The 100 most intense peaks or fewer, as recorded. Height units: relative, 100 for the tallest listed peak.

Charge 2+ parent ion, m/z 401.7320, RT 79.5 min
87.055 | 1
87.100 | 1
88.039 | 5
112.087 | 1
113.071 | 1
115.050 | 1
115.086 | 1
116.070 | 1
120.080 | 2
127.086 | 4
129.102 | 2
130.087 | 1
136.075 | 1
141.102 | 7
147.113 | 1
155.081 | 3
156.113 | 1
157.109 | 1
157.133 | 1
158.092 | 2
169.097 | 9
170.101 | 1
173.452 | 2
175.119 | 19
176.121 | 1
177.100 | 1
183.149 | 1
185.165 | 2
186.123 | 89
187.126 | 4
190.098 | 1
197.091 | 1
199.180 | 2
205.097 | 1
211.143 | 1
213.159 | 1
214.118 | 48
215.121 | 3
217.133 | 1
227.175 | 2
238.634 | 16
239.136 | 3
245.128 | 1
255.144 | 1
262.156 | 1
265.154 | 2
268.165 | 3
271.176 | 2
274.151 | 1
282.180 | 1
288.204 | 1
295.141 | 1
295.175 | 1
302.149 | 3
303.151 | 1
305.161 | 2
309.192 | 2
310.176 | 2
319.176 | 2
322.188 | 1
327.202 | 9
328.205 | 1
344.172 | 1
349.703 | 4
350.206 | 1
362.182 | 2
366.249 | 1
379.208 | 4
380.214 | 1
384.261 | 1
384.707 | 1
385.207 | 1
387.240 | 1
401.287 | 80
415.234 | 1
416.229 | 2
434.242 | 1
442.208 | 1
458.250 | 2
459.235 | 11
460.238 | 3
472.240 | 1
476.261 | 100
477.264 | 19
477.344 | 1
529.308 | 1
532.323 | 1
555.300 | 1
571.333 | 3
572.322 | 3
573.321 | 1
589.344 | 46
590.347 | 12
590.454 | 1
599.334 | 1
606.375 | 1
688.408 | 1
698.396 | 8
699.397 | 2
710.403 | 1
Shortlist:
* NVIPGFR, probability 0.99
Calculated monoisotopic mass: 801.4497 Da; Intensity explained: 73%; Observed mass: 801.449 Da
Marked peaks: {"87.06": "a1", "112.09": "immonium R-NH3", "120.08": "immonium F", "127.09": "internal PG-CO", "155.08": "internal PG", "157.11": "y1-H2O", "158.09": "y1-NH3", "175.12": "y1", "176.12": "y1 iso1", "177.10": "internal GF-CO", "183.15": "internal IP-CO", "185.17": "internal VI-CO", "186.12": "a2", "187.13": "a2 iso1", "197.09": "b2-NH3", "205.10": "internal GF", "211.14": "internal IP", "213.16": "internal VI", "214.12": "b2", "215.12": "b2 iso1", "238.63": "y4++", "239.14": "y4++ iso1", "268.17": "internal IPG", "295.18": "y5++", "302.15": "internal PGF", "303.15": "internal PGF iso1", "305.16": "y2-NH3", "309.19": "b3-H2O", "310.18": "b3-NH3", "322.19": "y2", "327.20": "b3", "328.21": "b3 iso1", "362.18": "y3-NH3", "379.21": "y3", "380.21": "y3 iso1", "415.23": "internal IPGF", "458.25": "y4-H2O", "459.24": "y4-NH3", "460.24": "y4-NH3 iso1", "476.26": "y4", "477.26": "y4 iso1", "572.32": "y5-NH3", "573.32": "y5-NH3 iso1", "589.34": "y5", "590.35": "y5 iso1", "688.41": "y6"}

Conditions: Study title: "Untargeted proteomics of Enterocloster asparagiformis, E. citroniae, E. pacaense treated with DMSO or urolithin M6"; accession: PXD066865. Experimental condition: material: cell lysate; treatment: vehicle (DMSO); time: 4 h. Proteins were proteolysed with trypsin. Which instrument? Orbitrap Fusion.